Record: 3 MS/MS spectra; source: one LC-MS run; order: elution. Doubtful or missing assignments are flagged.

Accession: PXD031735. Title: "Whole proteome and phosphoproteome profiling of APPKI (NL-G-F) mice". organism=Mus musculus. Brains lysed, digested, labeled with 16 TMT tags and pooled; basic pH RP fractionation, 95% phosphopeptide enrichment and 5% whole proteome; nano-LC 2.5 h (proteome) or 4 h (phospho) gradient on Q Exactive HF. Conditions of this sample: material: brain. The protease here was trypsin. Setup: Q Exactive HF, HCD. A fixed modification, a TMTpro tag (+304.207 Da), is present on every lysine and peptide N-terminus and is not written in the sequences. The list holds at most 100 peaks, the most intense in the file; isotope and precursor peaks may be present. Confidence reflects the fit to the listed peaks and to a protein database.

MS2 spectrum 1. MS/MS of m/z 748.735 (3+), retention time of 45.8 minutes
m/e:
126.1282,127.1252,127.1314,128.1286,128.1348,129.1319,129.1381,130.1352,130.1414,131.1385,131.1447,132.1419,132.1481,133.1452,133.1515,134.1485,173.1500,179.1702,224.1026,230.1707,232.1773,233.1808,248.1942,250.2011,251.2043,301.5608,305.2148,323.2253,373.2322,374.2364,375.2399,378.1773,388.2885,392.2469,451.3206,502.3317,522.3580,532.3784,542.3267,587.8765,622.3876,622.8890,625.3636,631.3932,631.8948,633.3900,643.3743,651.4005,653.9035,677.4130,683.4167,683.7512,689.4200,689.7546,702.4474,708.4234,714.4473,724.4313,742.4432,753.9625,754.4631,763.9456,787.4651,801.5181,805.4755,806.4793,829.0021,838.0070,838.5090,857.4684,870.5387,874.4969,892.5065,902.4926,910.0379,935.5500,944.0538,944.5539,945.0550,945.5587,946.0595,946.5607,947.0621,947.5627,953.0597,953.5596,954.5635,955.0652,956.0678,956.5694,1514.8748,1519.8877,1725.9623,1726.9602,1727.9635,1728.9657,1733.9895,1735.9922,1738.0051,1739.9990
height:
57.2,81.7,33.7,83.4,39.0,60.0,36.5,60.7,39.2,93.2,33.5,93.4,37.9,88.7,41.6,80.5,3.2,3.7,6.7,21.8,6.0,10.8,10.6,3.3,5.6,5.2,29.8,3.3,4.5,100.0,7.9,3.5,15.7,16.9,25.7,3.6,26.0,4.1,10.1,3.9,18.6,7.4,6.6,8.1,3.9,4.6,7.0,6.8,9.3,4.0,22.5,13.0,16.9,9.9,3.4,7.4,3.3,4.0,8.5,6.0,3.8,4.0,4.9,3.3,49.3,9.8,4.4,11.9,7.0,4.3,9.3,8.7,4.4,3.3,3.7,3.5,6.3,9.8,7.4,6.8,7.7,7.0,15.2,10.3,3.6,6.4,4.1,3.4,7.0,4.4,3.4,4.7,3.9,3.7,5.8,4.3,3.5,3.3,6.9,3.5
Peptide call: S(ph)PATVKS(ph)PGEAK
ID confidence: 0.98
Also possible: -
Marked peaks:
mz,ion
126.1282,tag reporter
127.1252,tag reporter
127.1314,tag reporter
128.1286,tag reporter
128.1348,tag reporter
129.1319,tag reporter
129.1381,tag reporter
130.1352,tag reporter
130.1414,tag reporter
131.1385,tag reporter
131.1447,tag reporter
132.1419,tag reporter
132.1481,tag reporter
133.1452,tag reporter
133.1515,tag reporter
134.1485,tag reporter
305.2148,tag ion
451.3206,y1
522.3580,y2
542.3267,b3-H3PO4
587.8765,b6-H3PO4++
633.3900,y3-H2O
643.3743,b4-H3PO4
651.4005,y3
653.9035,y7-H3PO4++
708.4234,y4
742.4432,b5-H3PO4
753.9625,y9-H3PO4++
754.4631,y9-H3PO4++ isotope
787.4651,y5-H2O
801.5181,PATVK internal
805.4755,y5
806.4793,y5 isotope
838.0070,y11-H3PO4++
838.5090,y11-H3PO4++ isotope
874.4969,y6-H3PO4

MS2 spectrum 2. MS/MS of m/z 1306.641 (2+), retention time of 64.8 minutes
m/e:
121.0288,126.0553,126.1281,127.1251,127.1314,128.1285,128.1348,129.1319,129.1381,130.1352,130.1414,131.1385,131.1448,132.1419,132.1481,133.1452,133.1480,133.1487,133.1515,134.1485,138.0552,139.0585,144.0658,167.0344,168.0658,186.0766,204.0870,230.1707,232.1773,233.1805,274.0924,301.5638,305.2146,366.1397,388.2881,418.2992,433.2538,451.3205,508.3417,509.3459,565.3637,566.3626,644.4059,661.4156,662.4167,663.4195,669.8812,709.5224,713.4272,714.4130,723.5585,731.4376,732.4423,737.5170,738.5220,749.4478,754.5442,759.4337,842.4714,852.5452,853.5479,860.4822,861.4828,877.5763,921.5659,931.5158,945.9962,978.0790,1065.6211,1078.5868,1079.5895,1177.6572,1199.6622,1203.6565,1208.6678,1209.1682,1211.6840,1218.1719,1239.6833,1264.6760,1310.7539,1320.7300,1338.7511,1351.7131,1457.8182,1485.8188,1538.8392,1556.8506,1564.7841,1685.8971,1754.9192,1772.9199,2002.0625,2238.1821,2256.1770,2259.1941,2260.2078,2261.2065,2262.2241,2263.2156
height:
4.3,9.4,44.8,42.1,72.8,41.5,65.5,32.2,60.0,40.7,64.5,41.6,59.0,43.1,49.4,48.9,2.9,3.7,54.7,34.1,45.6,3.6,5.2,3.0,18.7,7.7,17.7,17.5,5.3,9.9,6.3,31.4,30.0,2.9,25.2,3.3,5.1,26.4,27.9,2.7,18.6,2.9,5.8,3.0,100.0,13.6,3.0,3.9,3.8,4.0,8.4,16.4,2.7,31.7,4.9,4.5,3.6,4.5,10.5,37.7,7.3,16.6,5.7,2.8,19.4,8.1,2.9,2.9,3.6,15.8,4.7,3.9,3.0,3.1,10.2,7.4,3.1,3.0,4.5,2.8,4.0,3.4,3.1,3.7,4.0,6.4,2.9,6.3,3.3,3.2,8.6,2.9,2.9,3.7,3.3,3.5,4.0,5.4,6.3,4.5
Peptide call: KDS(ph)GSSSVFAES(ph)PGGK
ID confidence: 0.55
Also possible: KDSGS(ph)SSVFAES(ph)PGGK (0.30); anything else (0.15)
The doubt is over which residue is modified.
Marked peaks for the first candidate:
mz,ion
126.1281,tag reporter
127.1251,tag reporter
127.1314,tag reporter
128.1285,tag reporter
128.1348,tag reporter
129.1319,tag reporter
129.1381,tag reporter
130.1352,tag reporter
130.1414,tag reporter
131.1385,tag reporter
131.1448,tag reporter
132.1419,tag reporter
132.1481,tag reporter
133.1452,tag reporter
133.1480,tag reporter
133.1487,tag reporter
133.1515,tag reporter
134.1485,tag reporter
305.2146,tag ion
451.3205,y1
508.3417,y2
509.3459,y2 isotope
565.3637,y3
566.3626,y3 isotope
644.4059,y4-H2O
662.4167,y4
663.4195,y4 isotope
669.8812,b8-H3PO4++
709.5224,a1
731.4376,y5-H3PO4
732.4423,y5-H3PO4 isotope
737.5170,b1
738.5220,b1 isotope
852.5452,b2
853.5479,b2 isotope
860.4822,y6-H3PO4
861.4828,y6-H3PO4 isotope
921.5659,b3-H3PO4
931.5158,y7-H3PO4
1065.6211,b5-H3PO4
1078.5868,y8-H3PO4
1079.5895,y8-H3PO4 isotope
1177.6572,y9-H3PO4
1239.6833,b7-H3PO4
1264.6760,y10-H3PO4
1338.7511,b8-H3PO4
1351.7131,y11-H3PO4
1485.8188,b9-H3PO4
1556.8506,b10-H3PO4
1685.8971,b11-H3PO4

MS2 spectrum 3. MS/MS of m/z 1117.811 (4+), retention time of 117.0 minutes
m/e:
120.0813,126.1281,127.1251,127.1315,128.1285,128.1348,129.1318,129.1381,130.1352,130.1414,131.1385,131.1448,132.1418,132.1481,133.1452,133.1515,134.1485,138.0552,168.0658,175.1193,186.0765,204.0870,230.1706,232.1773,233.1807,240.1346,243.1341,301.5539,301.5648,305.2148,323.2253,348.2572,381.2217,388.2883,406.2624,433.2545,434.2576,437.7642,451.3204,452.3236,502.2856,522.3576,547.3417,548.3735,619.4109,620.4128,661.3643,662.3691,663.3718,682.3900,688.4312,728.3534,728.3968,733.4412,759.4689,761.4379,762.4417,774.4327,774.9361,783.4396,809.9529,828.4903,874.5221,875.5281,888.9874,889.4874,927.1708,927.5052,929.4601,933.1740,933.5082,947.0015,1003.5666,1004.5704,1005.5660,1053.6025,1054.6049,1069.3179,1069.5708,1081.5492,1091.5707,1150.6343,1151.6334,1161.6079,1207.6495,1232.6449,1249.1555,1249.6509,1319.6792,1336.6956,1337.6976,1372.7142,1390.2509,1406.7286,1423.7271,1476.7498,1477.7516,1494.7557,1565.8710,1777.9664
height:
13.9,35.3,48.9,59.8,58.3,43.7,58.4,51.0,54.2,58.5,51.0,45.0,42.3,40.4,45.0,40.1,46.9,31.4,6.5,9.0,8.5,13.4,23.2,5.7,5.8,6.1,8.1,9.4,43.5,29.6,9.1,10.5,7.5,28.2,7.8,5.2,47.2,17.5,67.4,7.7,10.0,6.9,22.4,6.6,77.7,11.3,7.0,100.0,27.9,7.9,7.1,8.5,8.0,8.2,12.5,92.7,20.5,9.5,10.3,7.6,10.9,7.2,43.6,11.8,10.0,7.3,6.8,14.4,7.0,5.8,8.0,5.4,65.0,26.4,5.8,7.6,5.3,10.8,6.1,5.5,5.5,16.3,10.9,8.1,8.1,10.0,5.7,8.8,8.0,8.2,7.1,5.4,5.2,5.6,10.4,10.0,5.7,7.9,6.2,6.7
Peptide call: EIDVLEFGESAPAASKENS(ph)AAPSPGRPQSAS(ph)PAK
ID confidence: 0.80
Also possible: EIDVLEFGESAPAAS(ph)KENSAAPSPGRPQSAS(ph)PAK (0.15)
The doubt is over which residue is modified.
Marked peaks for the first candidate:
mz,ion
120.0813,imm(F)
126.1281,tag reporter
127.1251,tag reporter
127.1315,tag reporter
128.1285,tag reporter
128.1348,tag reporter
129.1318,tag reporter
129.1381,tag reporter
130.1352,tag reporter
130.1414,tag reporter
131.1385,tag reporter
131.1448,tag reporter
132.1418,tag reporter
132.1481,tag reporter
133.1452,tag reporter
133.1515,tag reporter
134.1485,tag reporter
240.1346,APA internal
243.1341,LE internal
305.2148,tag ion
406.2624,a1
434.2576,b1
451.3204,y1
452.3236,y1 isotope
522.3576,y2
547.3417,b2
619.4109,y3
620.4128,y3 isotope
662.3691,b3
663.3718,b3 isotope
688.4312,y4-H3PO4
733.4412,a4
759.4689,y5-H3PO4
761.4379,b4
762.4417,b4 isotope
783.4396,y13-H3PO4++
874.5221,b5
875.5281,b5 isotope
1003.5666,b6
1004.5704,b6 isotope
1005.5660,b6 2nd isotope
1150.6343,b7
1151.6334,b7 isotope
1207.6495,b8
1336.6956,b9
1337.6976,b9 isotope
1423.7271,b10
1476.7498,b11-H2O
1477.7516,b11-H2O isotope
1494.7557,b11
1565.8710,y13-H3PO4